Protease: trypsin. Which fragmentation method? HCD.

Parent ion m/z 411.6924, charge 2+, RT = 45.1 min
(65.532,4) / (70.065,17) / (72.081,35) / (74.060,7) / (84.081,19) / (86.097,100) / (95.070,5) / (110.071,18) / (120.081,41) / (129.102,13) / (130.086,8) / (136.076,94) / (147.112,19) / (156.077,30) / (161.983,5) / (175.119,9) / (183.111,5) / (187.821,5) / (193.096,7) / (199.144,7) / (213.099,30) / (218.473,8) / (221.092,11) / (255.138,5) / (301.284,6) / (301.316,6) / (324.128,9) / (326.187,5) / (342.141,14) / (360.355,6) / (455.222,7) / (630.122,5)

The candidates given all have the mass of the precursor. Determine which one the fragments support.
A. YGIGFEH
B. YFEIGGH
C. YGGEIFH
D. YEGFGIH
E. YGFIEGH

Answer: E
The matched b and y ions number 2 for A, 2 for B, 2 for C, 2 for D and 5 for E.

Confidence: firm, 98%
Peak identities: 86.097 is Imm-L/I | 110.071 is Imm-H | 120.081 is Imm-F | 136.076 is Imm-Y | 156.077 is y1 | 193.096 is a2 | 213.099 is y2 | 221.092 is b2 | 324.128 is y3-H2O | 342.141 is y3 | 455.222 is y4